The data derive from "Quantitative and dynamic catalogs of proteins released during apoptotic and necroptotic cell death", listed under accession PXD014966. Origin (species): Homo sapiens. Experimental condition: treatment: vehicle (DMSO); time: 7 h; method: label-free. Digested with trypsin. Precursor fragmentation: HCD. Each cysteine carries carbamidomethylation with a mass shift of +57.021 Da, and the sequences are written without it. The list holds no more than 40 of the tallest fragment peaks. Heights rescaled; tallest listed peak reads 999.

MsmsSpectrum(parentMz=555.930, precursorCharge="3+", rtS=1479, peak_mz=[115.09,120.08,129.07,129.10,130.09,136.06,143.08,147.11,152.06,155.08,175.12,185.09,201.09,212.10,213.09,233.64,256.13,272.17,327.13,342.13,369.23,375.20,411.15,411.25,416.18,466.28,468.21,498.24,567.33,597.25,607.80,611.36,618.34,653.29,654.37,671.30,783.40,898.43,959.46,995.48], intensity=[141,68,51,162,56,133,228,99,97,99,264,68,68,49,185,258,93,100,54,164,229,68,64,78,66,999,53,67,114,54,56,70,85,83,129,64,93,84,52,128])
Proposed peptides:
#1 AAEGSPGTPDESTPPPR [99%]
Modified residues: none | Elemental formula: C69H108N20O28 | Bonds covered: 10 of 16 | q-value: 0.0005 | From protein: LRP chaperone MESD (MESD, Q14696) | Location: 33-49 | Taxon: Homo sapiens | Residues the ladder does not order: E3-S5, P6-T8, E11-S12
Annotation:
y1 175.12
y2 272.17
y3 369.23
y4 466.28
y4²⁺ 233.64
y5 567.33
y7 783.40
y8 898.43
y9 995.48
y9²⁺ 498.24
b2 143.08
b5 416.18
b8 671.30
b8-H2O 653.29
a2 115.09
internal PG 155.08
internal SP 185.09
internal AE 201.09
internal PD 213.09
internal PGT 256.13
internal PDE 342.13
internal PGTPD 468.21
internal PGTPDE 597.25